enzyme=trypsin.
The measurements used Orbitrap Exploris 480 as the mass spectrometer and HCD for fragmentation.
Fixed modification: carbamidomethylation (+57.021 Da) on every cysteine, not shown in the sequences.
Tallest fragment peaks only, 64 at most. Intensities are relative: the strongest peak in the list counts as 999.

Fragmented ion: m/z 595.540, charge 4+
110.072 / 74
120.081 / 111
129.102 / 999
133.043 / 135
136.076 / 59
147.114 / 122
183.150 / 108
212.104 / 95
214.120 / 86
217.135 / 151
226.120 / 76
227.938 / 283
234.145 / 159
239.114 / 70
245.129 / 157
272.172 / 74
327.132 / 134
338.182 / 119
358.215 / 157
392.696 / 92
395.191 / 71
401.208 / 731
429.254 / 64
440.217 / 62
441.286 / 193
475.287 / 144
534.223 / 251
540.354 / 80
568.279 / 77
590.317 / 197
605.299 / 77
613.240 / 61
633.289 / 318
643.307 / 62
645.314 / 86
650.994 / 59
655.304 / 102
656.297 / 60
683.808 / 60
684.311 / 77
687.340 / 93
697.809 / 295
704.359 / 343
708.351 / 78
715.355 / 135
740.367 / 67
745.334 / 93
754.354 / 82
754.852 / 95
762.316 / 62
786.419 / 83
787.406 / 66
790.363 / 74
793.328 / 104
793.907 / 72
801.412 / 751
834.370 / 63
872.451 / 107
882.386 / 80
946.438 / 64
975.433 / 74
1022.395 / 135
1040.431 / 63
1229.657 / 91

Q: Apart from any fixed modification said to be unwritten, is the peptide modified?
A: Yes, modified as follows: oxidation on M2.

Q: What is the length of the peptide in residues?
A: Its length is 21 residues.

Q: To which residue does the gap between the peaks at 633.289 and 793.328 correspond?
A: The gap equals 160.039 and corresponds to cysteine (C) with carbamidomethylation, which has a residue mass of 160.031.

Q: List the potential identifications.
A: KM(ox)EEVCGGDKPFLAPNDLQSK - near certain, 99%

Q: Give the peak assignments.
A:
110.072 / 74 [unassigned]
120.081 / 111 [F immonium]
129.102 / 999 [y1-H2O+]
133.043 / 135 [C(cam) immonium]
136.076 / 59 [unassigned]
147.114 / 122 [y1+]
183.150 / 108 [unassigned]
212.104 / 95 [internal-PN]
214.120 / 86 [unassigned]
217.135 / 151 [internal-PF-CO]
226.120 / 76 [unassigned]
227.938 / 283 [unassigned]
234.145 / 159 [y2+]
239.114 / 70 [unassigned]
245.129 / 157 [internal-PF]
272.172 / 74 [unassigned]
327.132 / 134 [internal-PND]
338.182 / 119 [unassigned]
358.215 / 157 [internal-PFL]
392.696 / 92 [y7-NH3++]
395.191 / 71 [unassigned]
401.208 / 731 [y7++]
429.254 / 64 [internal-PFLA]
440.217 / 62 [internal-PNDL]
441.286 / 193 [unassigned]
475.287 / 144 [y4+]
534.223 / 251 [b4+]
540.354 / 80 [unassigned]
568.279 / 77 [unassigned]
590.317 / 197 [y5+]
605.299 / 77 [a5+]
613.240 / 61 [unassigned]
633.289 / 318 [b5+]
643.307 / 62 [unassigned]
645.314 / 86 [unassigned]
650.994 / 59 [unassigned]
655.304 / 102 [internal-PNDLQS]
656.297 / 60 [unassigned]
683.808 / 60 [unassigned]
684.311 / 77 [unassigned]
687.340 / 93 [y6-NH3+]
697.809 / 295 [b12++]
704.359 / 343 [y6+]
708.351 / 78 [unassigned]
715.355 / 135 [unassigned]
740.367 / 67 [unassigned]
745.334 / 93 [unassigned]
754.354 / 82 [b13++]
754.852 / 95 [b13++ iso1]
762.316 / 62 [unassigned]
786.419 / 83 [unassigned]
787.406 / 66 [unassigned]
790.363 / 74 [unassigned]
793.328 / 104 [b6+]
793.907 / 72 [y15++]
801.412 / 751 [y7+]
834.370 / 63 [unassigned]
872.451 / 107 [y8+]
882.386 / 80 [unassigned]
946.438 / 64 [unassigned]
975.433 / 74 [unassigned]
1022.395 / 135 [b9+]
1040.431 / 63 [unassigned]
1229.657 / 91 [y11+]

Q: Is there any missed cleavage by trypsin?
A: The missed-cleavage count is 1, with no cut after K1.

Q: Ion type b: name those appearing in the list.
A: b4, b5, b6, b9, b12 and b13.

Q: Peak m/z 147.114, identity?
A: What appears at m/z 147.114 is y1+, namely the last residue (K), charge 1+.

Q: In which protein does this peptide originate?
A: Atlastin-1 (Atl1, Q8BH66, Mus musculus), residues 370 to 390.